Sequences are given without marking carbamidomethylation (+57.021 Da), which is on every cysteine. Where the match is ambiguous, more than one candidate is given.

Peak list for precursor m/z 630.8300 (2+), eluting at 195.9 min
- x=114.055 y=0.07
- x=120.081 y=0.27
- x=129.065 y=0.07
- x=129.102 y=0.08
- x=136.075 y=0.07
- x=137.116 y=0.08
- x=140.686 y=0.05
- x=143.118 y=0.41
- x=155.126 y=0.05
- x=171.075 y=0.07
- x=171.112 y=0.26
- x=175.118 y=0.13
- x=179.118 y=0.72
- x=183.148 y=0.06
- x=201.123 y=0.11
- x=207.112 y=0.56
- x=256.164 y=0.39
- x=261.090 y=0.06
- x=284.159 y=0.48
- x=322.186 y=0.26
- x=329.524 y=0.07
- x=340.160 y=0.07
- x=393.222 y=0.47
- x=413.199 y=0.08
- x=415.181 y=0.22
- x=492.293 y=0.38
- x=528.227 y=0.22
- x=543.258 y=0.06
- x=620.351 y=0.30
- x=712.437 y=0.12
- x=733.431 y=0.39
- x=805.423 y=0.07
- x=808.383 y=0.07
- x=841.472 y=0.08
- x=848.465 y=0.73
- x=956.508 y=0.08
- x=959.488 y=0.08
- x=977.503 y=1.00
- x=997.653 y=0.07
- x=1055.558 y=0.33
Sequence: [+42.0106]-AGLEDLQVAFR
Match probability: 99%
Calculated monoisotopic mass: 1259.6510 Da; Bond coverage: 10 of 10; Neutral mass: 1259.645 Da
Matched peaks: [(114.06, "b1"), (120.08, "imm. F"), (143.12, "int. GL-CO"), (171.08, "b2"), (171.11, "int. GL"), (175.12, "y1"), (256.16, "a3"), (284.16, "b3"), (322.19, "y2"), (393.22, "y3"), (413.20, "b4"), (415.18, "int. GLED"), (492.29, "y4"), (528.23, "b5"), (620.35, "y5"), (733.43, "y6"), (848.47, "y7"), (959.49, "y8-H2O"), (977.50, "y8")]

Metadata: Species: Homo sapiens. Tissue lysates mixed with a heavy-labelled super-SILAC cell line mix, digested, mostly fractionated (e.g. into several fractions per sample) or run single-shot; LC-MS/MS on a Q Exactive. Peptides were generated by digestion with trypsin. Frag. method: HCD.